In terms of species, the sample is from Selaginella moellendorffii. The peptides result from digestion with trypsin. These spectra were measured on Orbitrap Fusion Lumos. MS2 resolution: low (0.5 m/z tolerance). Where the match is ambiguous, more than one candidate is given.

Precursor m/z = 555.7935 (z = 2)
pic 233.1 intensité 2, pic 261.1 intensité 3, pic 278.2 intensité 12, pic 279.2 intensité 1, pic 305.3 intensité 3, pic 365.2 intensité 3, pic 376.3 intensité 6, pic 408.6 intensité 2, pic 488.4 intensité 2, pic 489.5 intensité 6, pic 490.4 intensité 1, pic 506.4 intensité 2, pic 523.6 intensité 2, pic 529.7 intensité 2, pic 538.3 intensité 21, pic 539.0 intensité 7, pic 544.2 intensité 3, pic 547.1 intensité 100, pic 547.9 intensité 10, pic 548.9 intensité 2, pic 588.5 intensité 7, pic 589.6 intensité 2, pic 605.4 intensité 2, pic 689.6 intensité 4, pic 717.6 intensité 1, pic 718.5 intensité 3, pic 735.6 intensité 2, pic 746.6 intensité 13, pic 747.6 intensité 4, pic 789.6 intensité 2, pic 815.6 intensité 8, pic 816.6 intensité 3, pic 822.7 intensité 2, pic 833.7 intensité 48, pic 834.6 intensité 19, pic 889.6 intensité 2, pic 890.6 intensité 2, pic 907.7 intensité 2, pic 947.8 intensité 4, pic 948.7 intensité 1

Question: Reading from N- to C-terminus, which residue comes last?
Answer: Lysine, i.e. K.

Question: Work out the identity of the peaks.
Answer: b(2)-NH3 (261.1), b(2) (278.2), y(3) (305.3), b(3) (365.2), y(4) (376.3), y(5) (489.5), y(5) M+1 (490.4), b(5)-NH3 (506.4), precursor-H2O²⁺ (547.1), y(6) (588.5), y(6) M+1 (589.6), b(6)-NH3 (605.4), y(7) (689.6), b(7)-NH3 (718.5), b(7) (735.6), y(8) (746.6), y(8) M+1 (747.6), b(8)-NH3 (789.6), y(9)-H2O (815.6), y(9) (833.7), y(9) M+1 (834.6), b(9)-H2O (889.6), b(9)-NH3 (890.6)

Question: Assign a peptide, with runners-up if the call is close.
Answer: YNSGTVIATGK
Assignment confidence: 0.99

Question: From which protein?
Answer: Chaperonin 10 (SELMODRAFT_100218, D8RD27), residues 38 to 48.